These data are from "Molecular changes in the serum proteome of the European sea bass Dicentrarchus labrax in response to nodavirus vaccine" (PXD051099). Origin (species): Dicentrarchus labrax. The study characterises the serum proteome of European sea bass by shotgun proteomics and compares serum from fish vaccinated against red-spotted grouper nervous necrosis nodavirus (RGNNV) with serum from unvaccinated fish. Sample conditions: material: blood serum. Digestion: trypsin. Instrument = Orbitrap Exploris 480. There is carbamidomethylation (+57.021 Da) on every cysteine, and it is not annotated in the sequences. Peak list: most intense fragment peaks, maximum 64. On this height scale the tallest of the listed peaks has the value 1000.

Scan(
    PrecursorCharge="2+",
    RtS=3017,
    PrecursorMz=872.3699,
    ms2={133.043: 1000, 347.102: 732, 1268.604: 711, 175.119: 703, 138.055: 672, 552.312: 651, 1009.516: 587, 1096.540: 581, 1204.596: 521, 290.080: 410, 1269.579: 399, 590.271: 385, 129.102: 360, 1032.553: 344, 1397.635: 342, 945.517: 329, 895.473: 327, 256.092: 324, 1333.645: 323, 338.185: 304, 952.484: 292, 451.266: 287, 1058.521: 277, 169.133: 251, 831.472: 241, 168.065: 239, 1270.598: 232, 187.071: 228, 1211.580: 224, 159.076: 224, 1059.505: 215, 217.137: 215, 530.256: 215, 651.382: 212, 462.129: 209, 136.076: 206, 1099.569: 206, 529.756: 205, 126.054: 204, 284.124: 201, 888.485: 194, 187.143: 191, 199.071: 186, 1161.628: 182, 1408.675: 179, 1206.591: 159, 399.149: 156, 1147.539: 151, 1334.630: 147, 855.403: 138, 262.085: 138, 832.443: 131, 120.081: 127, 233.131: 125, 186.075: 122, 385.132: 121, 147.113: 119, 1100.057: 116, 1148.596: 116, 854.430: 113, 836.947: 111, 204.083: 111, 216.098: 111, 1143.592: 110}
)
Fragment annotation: immonium C(cam) at 133.043, b(3)+ at 347.102, y(12)+ at 1268.604, y(1)+ at 175.119, y(4)+ at 552.312, y(9)+ at 1009.516, y(10)+ at 1096.540, y(12)-CH4SO+ at 1204.596, y(10)-CH4SO+ at 1032.553, y(13)+ at 1397.635, y(9)-CH4SO+ at 945.517, y(7)+ at 895.473, y(13)-CH4SO+ at 1333.645, y(2)+ at 338.185, y(8)+ at 952.484, y(3)+ at 451.266, y(7)-CH4SO+ at 831.472, b(2)+ at 187.071, y(11)+ at 1211.580, a(2)+ at 159.076, y(5)+ at 651.382, internal CEGD at 462.129, immonium Y at 136.076
Peptide: DACEGDSGGPM(ox)VTLYR [99%]
Mods: oxidation on M11 | Formula: C70H110N20O28S2 | Calculated mass: 1742.7240 Da | Error: +0.7 ppm | Share of listed intensity explained: 53% | Cleavages seen: 13 of 15 | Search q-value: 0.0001 | Protein match: Vitamin K-dependent protein C (proca, A0A8P4KGN8) | Protein positions: 374-389 | Protein's organism: Dicentrarchus labrax | Precursor neutral mass: 1742.725 Da | Stretches of unproven order: D1-A2, P10-M11